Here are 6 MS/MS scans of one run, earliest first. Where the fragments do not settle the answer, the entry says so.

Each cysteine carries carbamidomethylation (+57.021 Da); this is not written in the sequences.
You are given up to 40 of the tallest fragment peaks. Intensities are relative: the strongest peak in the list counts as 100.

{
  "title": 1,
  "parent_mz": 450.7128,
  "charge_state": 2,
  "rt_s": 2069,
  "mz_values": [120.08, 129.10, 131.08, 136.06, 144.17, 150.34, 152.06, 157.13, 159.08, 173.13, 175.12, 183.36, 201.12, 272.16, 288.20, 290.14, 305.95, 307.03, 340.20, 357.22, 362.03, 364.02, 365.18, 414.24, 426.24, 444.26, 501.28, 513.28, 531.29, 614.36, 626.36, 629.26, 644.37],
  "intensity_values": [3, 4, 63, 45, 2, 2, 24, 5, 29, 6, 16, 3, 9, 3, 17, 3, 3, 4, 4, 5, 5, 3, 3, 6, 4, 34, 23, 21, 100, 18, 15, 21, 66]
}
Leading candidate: SALSSS[+79.9663]LR
Chance of being right: 85%
Lower-ranked matches: SALSS[+79.9663]SLR [10%]
These differ only in where the modification sits.
Assigned peaks for the first candidate: y1 = 175.12, y2 = 288.20, y5 = 629.26, b2 = 159.08, b3 = 272.16, y3-H3PO4 = 357.22, y4-H3PO4 = 444.26, y5-H3PO4 = 531.29, y6-H3PO4 = 644.37, a2 = 131.08, int(LS-CO) = 173.13, int(LS) = 201.12

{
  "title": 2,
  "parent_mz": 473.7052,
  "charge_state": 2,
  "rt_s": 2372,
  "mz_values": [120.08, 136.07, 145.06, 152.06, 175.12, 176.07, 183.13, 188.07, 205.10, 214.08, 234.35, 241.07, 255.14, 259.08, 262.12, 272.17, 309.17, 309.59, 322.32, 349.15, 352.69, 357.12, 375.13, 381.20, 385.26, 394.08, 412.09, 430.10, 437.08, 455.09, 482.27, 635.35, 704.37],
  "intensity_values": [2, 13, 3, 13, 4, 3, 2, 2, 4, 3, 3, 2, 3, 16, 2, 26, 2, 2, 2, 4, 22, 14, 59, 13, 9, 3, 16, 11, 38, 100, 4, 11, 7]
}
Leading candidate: SGS[+79.9663]YSLPR
Chance of being right: 98%
Lower-ranked matches: none
Assigned peaks: y1 = 175.12, y2 = 272.17, y3 = 385.26, y5 = 635.35, b2 = 145.06, y2-NH3 = 255.14, y5-H2O²⁺ = 309.17, y6-H3PO4 = 704.37, y6-H3PO4²⁺ = 352.69, y7-H3PO4²⁺ = 381.20, b3-H3PO4 = 214.08

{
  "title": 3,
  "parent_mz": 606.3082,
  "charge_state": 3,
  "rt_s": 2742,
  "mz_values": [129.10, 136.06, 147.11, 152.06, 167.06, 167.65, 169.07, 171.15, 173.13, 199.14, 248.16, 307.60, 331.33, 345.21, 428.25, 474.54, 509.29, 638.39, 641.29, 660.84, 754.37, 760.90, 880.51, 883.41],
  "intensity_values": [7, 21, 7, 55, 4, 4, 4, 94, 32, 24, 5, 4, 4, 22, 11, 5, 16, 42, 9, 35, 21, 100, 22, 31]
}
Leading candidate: VVSISSEHLEPIT[+79.9663]PTK
Chance of being right: 99%
Lower-ranked matches: none
Assigned peaks: y1 = 147.11, y2 = 248.16, y3 = 345.21, b2 = 199.14, y1-H2O = 129.10, y4-H3PO4 = 428.25, y6-H3PO4 = 638.39, y8-H3PO4 = 880.51, y9-H3PO4²⁺ = 509.29, y12-H3PO4²⁺ = 660.84, y14-H3PO4²⁺ = 760.90, a2 = 171.15

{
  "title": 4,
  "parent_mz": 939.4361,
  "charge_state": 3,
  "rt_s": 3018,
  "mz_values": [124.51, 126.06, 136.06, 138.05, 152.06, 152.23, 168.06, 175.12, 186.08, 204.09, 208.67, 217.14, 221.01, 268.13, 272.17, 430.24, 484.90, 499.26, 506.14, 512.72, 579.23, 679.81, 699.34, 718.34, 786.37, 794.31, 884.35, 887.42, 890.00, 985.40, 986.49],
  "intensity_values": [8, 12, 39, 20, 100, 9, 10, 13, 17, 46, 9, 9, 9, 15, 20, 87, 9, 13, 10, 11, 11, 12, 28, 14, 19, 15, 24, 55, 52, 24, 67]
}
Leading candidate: GTTATSAQANSTPTSVASVVTSAES[+79.9663]PASR
Chance of being right: 90%
Lower-ranked matches: none
Assigned peaks: y1 = 175.12, y4 = 430.24, y8 = 884.35, y9 = 985.40, b8 = 718.34, y5-H3PO4 = 499.26, y5-H2O = 579.23, y7-H3PO4 = 699.34, y8-H3PO4 = 786.37, y9-H3PO4 = 887.42, y10-H3PO4 = 986.49

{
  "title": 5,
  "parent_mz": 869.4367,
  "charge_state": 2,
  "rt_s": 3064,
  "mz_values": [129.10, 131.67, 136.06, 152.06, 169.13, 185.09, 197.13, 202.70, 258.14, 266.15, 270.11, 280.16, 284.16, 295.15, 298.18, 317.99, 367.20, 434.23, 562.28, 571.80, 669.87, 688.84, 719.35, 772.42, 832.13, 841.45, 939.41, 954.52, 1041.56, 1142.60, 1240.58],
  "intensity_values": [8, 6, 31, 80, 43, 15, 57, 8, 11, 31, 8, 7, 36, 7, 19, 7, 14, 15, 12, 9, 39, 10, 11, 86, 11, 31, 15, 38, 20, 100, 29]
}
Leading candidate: LTSPVTSIS[+79.9663]PIQASEK
Chance of being right: 99%
Lower-ranked matches: none
Assigned peaks: y4 = 434.23, y5 = 562.28, y7 = 772.42, y8 = 939.41, y11 = 1240.58, y1-H2O = 129.10, y2-H2O = 258.14, y8-H3PO4 = 841.45, y9-H3PO4 = 954.52, y10-H3PO4 = 1041.56, y11-H3PO4 = 1142.60, y11-H3PO4²⁺ = 571.80, y13-H3PO4²⁺ = 669.87, b2-H2O = 197.13, b3-H2O = 284.16, int(SP) = 185.09, int(PVT-H2O) = 280.16, int(PVT) = 298.18

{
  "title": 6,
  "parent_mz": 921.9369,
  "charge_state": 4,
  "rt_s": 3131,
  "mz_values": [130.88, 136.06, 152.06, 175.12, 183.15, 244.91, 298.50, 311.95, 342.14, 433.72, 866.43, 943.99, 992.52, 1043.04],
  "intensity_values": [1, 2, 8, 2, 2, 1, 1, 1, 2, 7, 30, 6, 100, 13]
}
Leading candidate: ITSVS[+79.9663]TGNLCTEEQTPPPRPEAYPIPTQTYTR
Chance of being right: 15%
Lower-ranked matches: ITS[+79.9663]VSTGNLCTEEQTPPPRPEAYPIPTQTYTR [15%]; IT[+79.9663]SVSTGNLCTEEQTPPPRPEAYPIPTQTYTR [10%]; ITSVST[+79.9663]GNLCTEEQTPPPRPEAYPIPTQTYTR [10%]
These differ only in where the modification sits.
Assigned peaks for the first candidate: y1 = 175.12, y7 = 866.43, y7²⁺ = 433.72, y16²⁺ = 943.99, y17²⁺ = 992.52, y18²⁺ = 1043.04

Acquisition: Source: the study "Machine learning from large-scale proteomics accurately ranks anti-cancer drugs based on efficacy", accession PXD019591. The sample analysed here came from Homo sapiens. The protein sample was treated with trypsin for digestion. The spectra were recorded on Q Exactive Plus.